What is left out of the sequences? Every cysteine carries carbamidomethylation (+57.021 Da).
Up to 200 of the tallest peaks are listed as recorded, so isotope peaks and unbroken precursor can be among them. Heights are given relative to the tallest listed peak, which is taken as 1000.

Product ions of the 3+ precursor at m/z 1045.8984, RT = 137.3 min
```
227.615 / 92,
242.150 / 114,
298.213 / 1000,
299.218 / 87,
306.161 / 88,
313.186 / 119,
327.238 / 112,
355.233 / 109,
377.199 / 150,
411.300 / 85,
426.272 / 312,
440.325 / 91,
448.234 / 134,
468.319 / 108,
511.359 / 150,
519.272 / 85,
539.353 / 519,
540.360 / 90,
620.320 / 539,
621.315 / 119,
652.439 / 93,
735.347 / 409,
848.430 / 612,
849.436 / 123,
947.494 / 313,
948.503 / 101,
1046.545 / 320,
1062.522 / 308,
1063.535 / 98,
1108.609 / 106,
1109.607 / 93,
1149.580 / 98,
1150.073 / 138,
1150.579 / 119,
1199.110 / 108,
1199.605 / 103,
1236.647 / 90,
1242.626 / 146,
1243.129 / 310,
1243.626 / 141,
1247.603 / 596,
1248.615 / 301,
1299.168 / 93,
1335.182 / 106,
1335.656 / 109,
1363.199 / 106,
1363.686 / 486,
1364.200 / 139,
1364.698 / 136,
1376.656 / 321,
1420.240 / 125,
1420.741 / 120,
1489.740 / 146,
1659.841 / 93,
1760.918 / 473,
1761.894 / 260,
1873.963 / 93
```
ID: ALILGALSVGETHITGLLEGQDVLDTAAAMR [confident]
PTMs: none; Formula: C136H231N37O45S; Monoisotopic mass: 3134.6645 Da; Cleavages seen: 21 of 30; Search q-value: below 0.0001; Protein match: 3-phosphoshikimate 1-carboxyvinyltransferase (aroA, A1B474); Order not shown by the fragments: A1-I3, G10-H13, I14-T15, G16-L17, G20-Q21, M30-R31
Fragment assignments: int(LGA) = 242.150 | b3 = 298.213 | b3 isotope = 299.218 | y2 = 306.161 | int(ILGA) = 355.233 | y3 = 377.199 | b4 = 411.300 | a5 = 440.325 | y4 = 448.234 | b5 = 468.319 | a6 = 511.359 | y5 = 519.272 | b6 = 539.353 | b6 isotope = 540.360 | y6 = 620.320 | b7 = 652.439 | y7 = 735.347 | y8 = 848.430 | y8 isotope = 849.436 | y9 = 947.494 | y9 isotope = 948.503 | y10 = 1062.522 | y22^2 = 1149.580 | y22^2 isotope = 1150.073 | y22^2 2nd isotope = 1150.579 | y23^2 = 1199.110 | y23^2 isotope = 1199.605 | y24^2 = 1242.626 | y24^2 isotope = 1243.129 | y24^2 2nd isotope = 1243.626 | y12 = 1247.603 | y12 isotope = 1248.615 | y25^2 = 1299.168 | y27^2 = 1363.199 | y13 = 1376.656 | y14 = 1489.740 | y16 = 1659.841 | y18 = 1873.963

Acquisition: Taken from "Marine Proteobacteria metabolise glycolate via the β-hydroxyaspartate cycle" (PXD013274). The sample comes from Paracoccus denitrificans PD1222. Sample details: strain: PD1222; material: cells; time: mid-exponential phase; extract: SDS lysate, tryptic peptides (SP3). The proteins had been digested by trypsin. The instrument was Q Exactive.